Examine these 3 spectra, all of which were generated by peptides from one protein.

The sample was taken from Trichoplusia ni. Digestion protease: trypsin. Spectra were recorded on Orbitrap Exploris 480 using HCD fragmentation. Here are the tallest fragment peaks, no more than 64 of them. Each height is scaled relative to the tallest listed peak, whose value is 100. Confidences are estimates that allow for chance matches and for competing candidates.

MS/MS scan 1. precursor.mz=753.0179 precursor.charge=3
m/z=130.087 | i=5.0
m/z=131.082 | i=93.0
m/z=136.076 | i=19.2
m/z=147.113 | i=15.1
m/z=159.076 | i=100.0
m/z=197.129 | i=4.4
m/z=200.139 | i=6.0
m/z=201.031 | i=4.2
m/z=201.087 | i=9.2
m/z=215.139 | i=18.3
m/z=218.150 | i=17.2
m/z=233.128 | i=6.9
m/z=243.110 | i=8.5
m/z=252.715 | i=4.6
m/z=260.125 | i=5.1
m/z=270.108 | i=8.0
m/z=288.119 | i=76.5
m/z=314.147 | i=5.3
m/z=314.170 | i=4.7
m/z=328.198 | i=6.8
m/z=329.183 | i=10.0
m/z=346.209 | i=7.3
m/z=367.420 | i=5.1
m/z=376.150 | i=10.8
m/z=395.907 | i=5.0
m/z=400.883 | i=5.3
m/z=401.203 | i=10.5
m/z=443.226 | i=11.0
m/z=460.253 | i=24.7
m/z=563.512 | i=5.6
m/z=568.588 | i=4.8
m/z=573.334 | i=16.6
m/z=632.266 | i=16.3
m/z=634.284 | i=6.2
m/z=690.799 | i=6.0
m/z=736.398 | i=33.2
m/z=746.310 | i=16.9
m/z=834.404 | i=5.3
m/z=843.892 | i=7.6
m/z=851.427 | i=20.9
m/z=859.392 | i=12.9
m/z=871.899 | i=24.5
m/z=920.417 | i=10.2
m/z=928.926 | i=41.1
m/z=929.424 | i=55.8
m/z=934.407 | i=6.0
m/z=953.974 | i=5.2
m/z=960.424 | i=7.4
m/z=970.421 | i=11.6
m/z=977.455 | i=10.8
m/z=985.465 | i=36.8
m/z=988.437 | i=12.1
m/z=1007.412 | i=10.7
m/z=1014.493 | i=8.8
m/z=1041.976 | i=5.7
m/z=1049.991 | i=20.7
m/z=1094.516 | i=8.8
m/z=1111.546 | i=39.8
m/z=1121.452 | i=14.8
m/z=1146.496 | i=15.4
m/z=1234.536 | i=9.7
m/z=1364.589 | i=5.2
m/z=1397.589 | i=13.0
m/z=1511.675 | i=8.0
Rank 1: SAELNGSDRTDPYDYLNQAK
Certainty: firm
Other possibilities: n/a
Annotated peaks: 147.11 [y1], 218.15 [y2], 346.21 [y3], 460.25 [y4], 573.33 [y5], 736.40 [y6], 851.43 [y7], 1014.49 [y8], 1111.55 [y9], 871.90 [y15^2+], 928.93 [y16^2+], 985.47 [y17^2+], 1049.99 [y18^2+], 159.08 [b2], 288.12 [b3], 401.20 [b4], 1146.50 [b11], 130.09 [y1-NH3], 200.14 [y2-H2O], 328.20 [y3-H2O], 329.18 [y3-NH3], 443.23 [y4-NH3], 834.40 [y7-NH3], 1094.52 [y9-NH3], 920.42 [y16-NH3^2+], 270.11 [b3-H2O], 131.08 [a2], 260.13 [a3], 201.09 [internal AE], 243.11 [internal NQ], 314.15 [internal NQA], 314.17 [internal AEL], 376.15 [internal DPY], 136.08 [imm Y], 929.42 [y16^2+ M+1]

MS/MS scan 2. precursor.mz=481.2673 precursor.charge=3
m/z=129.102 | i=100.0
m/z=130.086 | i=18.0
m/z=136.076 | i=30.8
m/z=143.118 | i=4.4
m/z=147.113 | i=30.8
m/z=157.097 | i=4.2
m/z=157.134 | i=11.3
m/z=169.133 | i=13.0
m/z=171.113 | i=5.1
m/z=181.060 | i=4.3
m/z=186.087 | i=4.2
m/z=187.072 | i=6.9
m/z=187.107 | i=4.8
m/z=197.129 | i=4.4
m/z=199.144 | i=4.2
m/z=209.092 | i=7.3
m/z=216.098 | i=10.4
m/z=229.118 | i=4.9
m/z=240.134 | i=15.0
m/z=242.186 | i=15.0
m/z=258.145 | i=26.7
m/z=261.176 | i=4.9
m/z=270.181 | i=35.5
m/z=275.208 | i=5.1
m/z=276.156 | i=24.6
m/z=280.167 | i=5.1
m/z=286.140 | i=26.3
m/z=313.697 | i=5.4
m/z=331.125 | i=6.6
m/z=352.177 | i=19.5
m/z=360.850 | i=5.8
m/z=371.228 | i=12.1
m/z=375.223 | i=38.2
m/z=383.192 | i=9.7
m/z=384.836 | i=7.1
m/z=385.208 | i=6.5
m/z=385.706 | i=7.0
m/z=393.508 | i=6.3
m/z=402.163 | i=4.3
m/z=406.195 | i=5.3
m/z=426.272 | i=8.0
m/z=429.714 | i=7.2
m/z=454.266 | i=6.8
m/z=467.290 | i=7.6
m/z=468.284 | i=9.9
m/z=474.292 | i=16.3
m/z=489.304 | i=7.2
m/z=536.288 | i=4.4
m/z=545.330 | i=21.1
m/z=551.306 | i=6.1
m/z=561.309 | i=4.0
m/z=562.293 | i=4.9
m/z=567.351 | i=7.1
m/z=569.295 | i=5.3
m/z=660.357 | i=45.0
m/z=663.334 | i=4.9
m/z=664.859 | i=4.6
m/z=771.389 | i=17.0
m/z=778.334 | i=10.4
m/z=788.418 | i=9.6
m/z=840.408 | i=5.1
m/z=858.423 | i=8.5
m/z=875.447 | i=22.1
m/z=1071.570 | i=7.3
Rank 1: IKEPVSQDAVVEK
Certainty: firm
Other possibilities: n/a
Annotated peaks: 147.11 [y1], 276.16 [y2], 375.22 [y3], 474.29 [y4], 545.33 [y5], 660.36 [y6], 788.42 [y7], 875.45 [y8], 1071.57 [y10], 536.29 [y10^2+], 664.86 [y12^2+], 242.19 [b2], 371.23 [b3], 468.28 [b4], 567.35 [b5], 129.10 [y1-H2O], 130.09 [y1-NH3], 258.15 [y2-H2O], 771.39 [y7-NH3], 385.71 [y7-H2O^2+], 858.42 [y8-NH3], 429.71 [y8-NH3^2+], 143.12 [internal AV-CO], 169.13 [internal PV-CO], 171.11 [internal AV], 187.07 [internal DA], 187.11 [internal VS], 197.13 [internal PV], 199.14 [internal VV], 216.10 [internal SQ], 229.12 [internal VE], 270.18 [internal AVV], 286.14 [internal DAV], 331.13 [internal SQD], 385.21 [internal DAVV], 402.16 [internal SQDA], 454.27 [internal KEPV]

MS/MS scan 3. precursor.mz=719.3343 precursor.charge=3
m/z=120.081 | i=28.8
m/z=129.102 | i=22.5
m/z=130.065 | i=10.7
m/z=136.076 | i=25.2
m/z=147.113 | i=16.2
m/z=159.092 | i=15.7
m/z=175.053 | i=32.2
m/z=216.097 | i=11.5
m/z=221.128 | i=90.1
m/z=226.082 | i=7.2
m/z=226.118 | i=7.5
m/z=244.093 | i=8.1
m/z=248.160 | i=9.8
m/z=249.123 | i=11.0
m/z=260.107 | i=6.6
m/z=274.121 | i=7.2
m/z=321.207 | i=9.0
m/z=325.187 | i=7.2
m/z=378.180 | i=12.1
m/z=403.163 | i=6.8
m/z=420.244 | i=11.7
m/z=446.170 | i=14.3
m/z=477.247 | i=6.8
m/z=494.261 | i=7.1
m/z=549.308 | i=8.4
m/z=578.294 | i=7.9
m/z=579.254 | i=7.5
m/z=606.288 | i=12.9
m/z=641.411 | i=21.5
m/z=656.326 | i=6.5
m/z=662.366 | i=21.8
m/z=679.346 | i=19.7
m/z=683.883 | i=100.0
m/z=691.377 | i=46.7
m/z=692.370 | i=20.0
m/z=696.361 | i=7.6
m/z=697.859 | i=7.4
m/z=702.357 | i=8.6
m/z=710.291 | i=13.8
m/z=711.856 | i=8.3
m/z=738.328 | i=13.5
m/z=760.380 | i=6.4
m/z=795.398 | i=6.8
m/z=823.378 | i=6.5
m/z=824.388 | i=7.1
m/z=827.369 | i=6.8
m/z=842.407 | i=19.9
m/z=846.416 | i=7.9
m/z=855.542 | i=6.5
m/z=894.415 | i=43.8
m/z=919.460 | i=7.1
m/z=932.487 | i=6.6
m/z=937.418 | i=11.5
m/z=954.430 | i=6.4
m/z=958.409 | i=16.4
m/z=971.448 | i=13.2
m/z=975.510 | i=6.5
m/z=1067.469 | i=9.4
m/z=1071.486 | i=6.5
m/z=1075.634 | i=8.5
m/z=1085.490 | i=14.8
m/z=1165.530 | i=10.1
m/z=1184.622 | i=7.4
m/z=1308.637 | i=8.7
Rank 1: TFPQHDTMINEYMQTATK
Certainty: firm
Other possibilities: n/a
Annotated peaks: 147.11 [y1], 248.16 [y2], 420.24 [y4], 679.35 [y6], 842.41 [y7], 971.45 [y8], 1085.49 [y9], 954.43 [y16^2+], 249.12 [b2], 827.37 [b7], 958.41 [b8], 1071.49 [b9], 129.10 [y1-H2O], 824.39 [y7-H2O], 221.13 [a2], 579.25 [internal PQHDT], 710.29 [internal PQHDTM], 120.08 [imm F], 136.08 [imm Y]

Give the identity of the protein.
Uncharacterized protein LOC113501910 isoform X1 (LOC113501910, A0A7E5WED3).

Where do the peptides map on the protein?
IKEPVSQDAVVEK (45-57), TFPQHDTMINEYMQTATK (235-252), SAELNGSDRTDPYDYLNQAK (312-331).

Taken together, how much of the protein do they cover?
Of the 766 residues in the protein, the peptides cover 51, or 7%.